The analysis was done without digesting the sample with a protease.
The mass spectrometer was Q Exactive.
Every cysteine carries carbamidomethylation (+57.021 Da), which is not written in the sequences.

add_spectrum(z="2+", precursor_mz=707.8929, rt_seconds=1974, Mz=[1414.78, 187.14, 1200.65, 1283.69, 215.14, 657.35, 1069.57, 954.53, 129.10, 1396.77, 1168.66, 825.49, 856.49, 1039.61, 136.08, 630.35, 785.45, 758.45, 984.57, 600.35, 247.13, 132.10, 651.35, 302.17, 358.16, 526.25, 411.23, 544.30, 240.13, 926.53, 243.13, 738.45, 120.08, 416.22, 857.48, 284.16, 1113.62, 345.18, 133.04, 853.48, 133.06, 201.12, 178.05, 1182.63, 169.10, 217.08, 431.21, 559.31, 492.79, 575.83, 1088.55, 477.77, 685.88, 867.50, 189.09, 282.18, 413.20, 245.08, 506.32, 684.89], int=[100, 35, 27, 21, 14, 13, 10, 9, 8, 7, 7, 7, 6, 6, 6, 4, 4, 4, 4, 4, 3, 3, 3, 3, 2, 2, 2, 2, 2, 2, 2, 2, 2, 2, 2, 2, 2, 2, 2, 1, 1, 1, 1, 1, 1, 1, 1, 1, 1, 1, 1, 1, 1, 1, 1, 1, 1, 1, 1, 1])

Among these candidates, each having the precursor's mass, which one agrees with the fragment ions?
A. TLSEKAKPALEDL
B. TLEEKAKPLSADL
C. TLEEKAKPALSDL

Which one? A, TLSEKAKPALEDL. b and y ions matched: 19 for A, 6 for B and 6 for C.

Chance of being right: 99%
Labelled peaks: 132.10 [y1], 169.10 [internal PA], 187.14 [a2], 189.09 [internal SE-CO], 201.12 [internal LS], 215.14 [b2], 217.08 [internal SE], 243.13 [internal LE], 245.08 [internal ED], 247.13 [y2], 282.18 [internal PAL], 284.16 [b3-H2O], 302.17 [b3], 345.18 [internal SEK], 358.16 [y3-H2O], 411.23 [internal PALE], 413.20 [b4-H2O], 416.22 [internal SEKA], 431.21 [b4], 492.79 [y9++], 526.25 [internal PALED], 559.31 [b5], 575.83 [b11-H2O++], 630.35 [b6], 657.35 [y6], 758.45 [b7], 785.45 [y7], 856.49 [y8], 926.53 [b9], 984.57 [y9], 1039.61 [b10], 1113.62 [y10], 1168.66 [b11], 1200.65 [y11], 1283.69 [b12], 1414.78 [prec]